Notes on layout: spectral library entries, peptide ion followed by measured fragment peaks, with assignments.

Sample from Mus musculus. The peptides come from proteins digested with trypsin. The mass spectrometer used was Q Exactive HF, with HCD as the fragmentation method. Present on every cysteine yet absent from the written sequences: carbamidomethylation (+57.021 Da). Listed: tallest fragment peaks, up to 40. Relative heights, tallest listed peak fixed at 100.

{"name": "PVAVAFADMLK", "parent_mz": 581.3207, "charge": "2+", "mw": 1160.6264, "mass": [103.07, 104.05, 120.08, 129.10, 130.09, 136.08, 143.12, 145.10, 147.11, 167.06, 169.13, 171.11, 173.09, 175.12, 185.13, 191.12, 197.13, 215.14, 217.14, 219.11, 223.83, 242.15, 245.13, 260.20, 268.16, 290.15, 308.16, 318.11, 334.14, 367.23, 379.20, 391.23, 405.18, 506.27, 563.29, 575.28, 577.30, 725.36, 795.41, 965.50], "RelativeIntensity": [5, 6, 10, 16, 10, 6, 6, 4, 15, 7, 100, 11, 5, 8, 4, 5, 46, 17, 4, 8, 4, 6, 4, 7, 36, 5, 4, 7, 14, 5, 5, 8, 11, 5, 6, 4, 5, 4, 4, 7], "annotation": ["", "M immonium", "F immonium", "y1-H2O", "y1-NH3", "", "internal VA-CO", "", "y1", "", "a2", "internal VA", "", "", "", "internal AF-CO", "b2", "", "", "internal AF", "", "internal AVA", "", "y2", "b3", "internal AFA", "", "internal ADM", "internal FAD", "b4", "", "y3", "internal AFAD", "y4", "", "", "y5", "", "y7", "y9"]}
Conf.: 0.99

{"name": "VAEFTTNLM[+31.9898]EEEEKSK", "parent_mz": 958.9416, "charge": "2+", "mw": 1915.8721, "mass": [102.05, 120.08, 129.10, 130.09, 143.12, 147.11, 169.13, 171.11, 185.09, 201.09, 201.12, 216.13, 221.13, 231.11, 234.14, 240.13, 249.12, 272.16, 277.12, 293.08, 300.15, 342.15, 348.16, 360.16, 362.24, 378.16, 419.23, 422.12, 491.28, 620.32, 861.41, 878.41, 1041.44, 1154.52, 1268.57, 1269.55, 1369.62, 1470.66, 1471.64, 1617.73], "RelativeIntensity": [10, 21, 38, 8, 40, 10, 6, 100, 6, 33, 6, 8, 7, 16, 30, 11, 22, 7, 15, 7, 44, 7, 8, 8, 20, 6, 5, 6, 12, 7, 5, 9, 17, 12, 11, 9, 16, 13, 9, 5], "annotation": ["E immonium", "F immonium", "y1-H2O", "y1-NH3", "a2", "y1", "", "b2", "", "internal AE", "", "y2-H2O", "internal FT-CO", "internal FT-H2O", "y2", "", "internal FT", "a3", "internal EF", "internal M[+31.9898]E", "b3", "", "internal AEF", "internal EFT-H2O", "y3", "internal EFT", "", "internal M[+31.9898]EE", "y4", "y5", "", "y7", "y8", "y9", "y10", "", "y11", "y12", "", "y13"]}
Conf.: 0.90